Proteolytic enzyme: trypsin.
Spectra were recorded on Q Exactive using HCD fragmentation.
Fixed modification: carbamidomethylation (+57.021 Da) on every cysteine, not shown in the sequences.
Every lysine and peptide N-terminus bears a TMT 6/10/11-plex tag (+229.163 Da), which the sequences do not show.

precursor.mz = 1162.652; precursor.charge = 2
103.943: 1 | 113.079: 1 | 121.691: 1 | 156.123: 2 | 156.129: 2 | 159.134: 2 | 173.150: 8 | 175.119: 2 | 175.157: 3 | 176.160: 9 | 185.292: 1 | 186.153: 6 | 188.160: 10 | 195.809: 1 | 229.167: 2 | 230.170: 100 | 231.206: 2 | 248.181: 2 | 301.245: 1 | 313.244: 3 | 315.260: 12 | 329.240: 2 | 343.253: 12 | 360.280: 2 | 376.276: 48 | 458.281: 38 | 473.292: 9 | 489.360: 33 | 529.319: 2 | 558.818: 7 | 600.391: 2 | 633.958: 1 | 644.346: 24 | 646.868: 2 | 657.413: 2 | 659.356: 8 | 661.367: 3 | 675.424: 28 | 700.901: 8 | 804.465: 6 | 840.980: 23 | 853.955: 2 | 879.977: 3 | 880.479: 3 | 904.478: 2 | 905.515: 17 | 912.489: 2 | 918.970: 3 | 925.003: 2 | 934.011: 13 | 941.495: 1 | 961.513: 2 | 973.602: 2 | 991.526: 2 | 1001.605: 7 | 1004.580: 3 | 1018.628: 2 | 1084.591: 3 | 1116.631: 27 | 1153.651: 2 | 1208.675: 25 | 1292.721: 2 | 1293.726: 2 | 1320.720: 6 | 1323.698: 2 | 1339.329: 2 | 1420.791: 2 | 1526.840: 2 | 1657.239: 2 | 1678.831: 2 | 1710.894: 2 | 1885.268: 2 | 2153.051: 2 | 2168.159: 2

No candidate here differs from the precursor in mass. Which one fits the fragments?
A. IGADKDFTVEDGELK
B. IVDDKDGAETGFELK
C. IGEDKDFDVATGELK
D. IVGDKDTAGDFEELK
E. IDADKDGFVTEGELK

Choose E, IDADKDGFVTEGELK.

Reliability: 99%
Annotation:
230.170 cleaved tag
315.260 a1+
343.253 b1+
376.276 y1+
458.281 b2+
473.292 internal-DK
489.360 y2+
529.319 b3+
600.391 y3-H2O+
644.346 b4+
657.413 y4-H2O+
659.356 internal-DADK
675.424 y4+
804.465 y5+
840.980 y11++
853.955 b12++
905.515 y6+
925.003 y13-H2O++
934.011 y13++
991.526 y14++
1001.605 b5+
1004.580 y7+
1116.631 b6+
1153.651 precursor-H2O++
1208.675 y9+
1292.721 a8+
1293.726 a8+ isotope
1320.720 b8+
1323.698 y10+